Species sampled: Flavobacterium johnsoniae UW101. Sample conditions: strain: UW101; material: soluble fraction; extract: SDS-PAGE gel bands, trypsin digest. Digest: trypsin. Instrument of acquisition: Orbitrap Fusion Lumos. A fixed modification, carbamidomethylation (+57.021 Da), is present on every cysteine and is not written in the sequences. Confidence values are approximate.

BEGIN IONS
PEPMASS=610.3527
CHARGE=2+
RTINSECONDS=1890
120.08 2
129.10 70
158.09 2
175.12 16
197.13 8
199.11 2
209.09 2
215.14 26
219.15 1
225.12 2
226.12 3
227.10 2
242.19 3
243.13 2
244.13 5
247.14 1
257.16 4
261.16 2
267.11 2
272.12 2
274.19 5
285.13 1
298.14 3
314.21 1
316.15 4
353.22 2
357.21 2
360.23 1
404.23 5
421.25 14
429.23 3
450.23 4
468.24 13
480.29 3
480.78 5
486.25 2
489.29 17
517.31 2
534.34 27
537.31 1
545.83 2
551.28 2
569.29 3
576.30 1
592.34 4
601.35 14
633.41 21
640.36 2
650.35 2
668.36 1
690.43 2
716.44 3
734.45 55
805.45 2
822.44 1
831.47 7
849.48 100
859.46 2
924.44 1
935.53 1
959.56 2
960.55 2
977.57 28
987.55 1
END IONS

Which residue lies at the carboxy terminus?
Arginine [R].

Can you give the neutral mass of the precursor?
The value is 1218.691 Da, the product of (m/z − 1.00728) and 2.

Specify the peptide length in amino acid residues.
10 residues long.

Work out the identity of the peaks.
{"175.12": "y1", "274.19": "y2", "421.25": "y3", "534.34": "y4", "633.41": "y5", "734.45": "y6", "849.48": "y7", "977.57": "y8", "489.29": "y8^2+", "545.83": "y9^2+", "243.13": "b2", "486.25": "b4", "158.09": "y1-NH3", "257.16": "y2-NH3", "404.23": "y3-NH3", "517.31": "y4-NH3", "716.44": "y6-H2O", "831.47": "y7-H2O", "959.56": "y8-H2O", "960.55": "y8-NH3", "480.29": "y8-H2O^2+", "480.78": "y8-NH3^2+", "225.12": "b2-H2O", "353.22": "b3-H2O", "468.24": "b4-H2O", "569.29": "b5-H2O", "668.36": "b6-H2O", "215.14": "a2", "601.35": "prec-H2O^2+", "219.15": "internal FV-CO", "242.19": "internal LK", "244.13": "internal KD", "247.14": "internal FV", "261.16": "internal LF", "298.14": "internal DTV-H2O", "314.21": "internal TVL", "316.15": "internal DTV", "357.21": "internal LKD", "360.23": "internal VLF", "429.23": "internal DTVL", "120.08": "imm(F)"}

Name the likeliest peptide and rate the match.
ELKDTVLFVR
Certainty: very strong
Could also be: none in contention

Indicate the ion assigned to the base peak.
m/z 849.48: y7, the last 7 residues (DTVLFVR), charge 1+.

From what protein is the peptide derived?
DNA mismatch repair protein MutS (mutS, A5FJ63), residues 758 to 767.

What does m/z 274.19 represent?
m/z 274.19 is due to y2, that is, the last 2 residues (VR), charge 1+.

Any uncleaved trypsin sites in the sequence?
It contains 1, located after K3.